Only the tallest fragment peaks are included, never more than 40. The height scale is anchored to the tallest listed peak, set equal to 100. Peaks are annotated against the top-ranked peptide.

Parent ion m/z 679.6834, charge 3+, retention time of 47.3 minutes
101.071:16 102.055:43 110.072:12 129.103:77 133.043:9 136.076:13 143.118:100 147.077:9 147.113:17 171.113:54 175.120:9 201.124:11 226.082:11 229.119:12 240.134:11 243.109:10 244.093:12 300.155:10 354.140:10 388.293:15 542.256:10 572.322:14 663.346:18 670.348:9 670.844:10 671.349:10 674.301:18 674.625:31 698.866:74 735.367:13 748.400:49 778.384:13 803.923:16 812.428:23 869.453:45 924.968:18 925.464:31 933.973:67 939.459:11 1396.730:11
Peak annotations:
y1+ +K: 147.113
y3+ +LK: 388.293
y10++: 663.346
y11+ +A: 1396.730
y11++: 698.866
y12++ +V: 748.400
y13++ +Q: 812.428
y14++ +N: 869.453
y15++ +E: 933.973
b2+ +AV: 171.113
b3+ +E: 300.155
b5+ +NQ: 542.256
y1-H2O+: 129.103
y13-NH3++: 803.923
y15-H2O++: 924.968
y15-NH3++: 925.464
a2+: 143.118
internal VE-CO: 201.124
internal EN-H2O: 226.082
internal VE: 229.119
internal NQ: 243.109
internal EN: 244.093
Imm-Q: 101.071
Imm-E: 102.055
Imm-Y: 136.076
Proposed sequence: AVENQVAENYYRPDLKK
ID confidence: secure
PTMs: none
Backbone bonds with an ion: 8 of 16
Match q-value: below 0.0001
Measured neutral mass: 2036.028 Da
Residues whose order the peaks leave open: A1-V2, E8-D14, L15-K16

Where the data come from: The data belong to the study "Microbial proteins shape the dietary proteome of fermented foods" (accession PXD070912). Sample details: material: tempeh; extract: SDS lysate, S-Trap tryptic peptides. The sample was digested using trypsin. Setup: Orbitrap Exploris 480, HCD.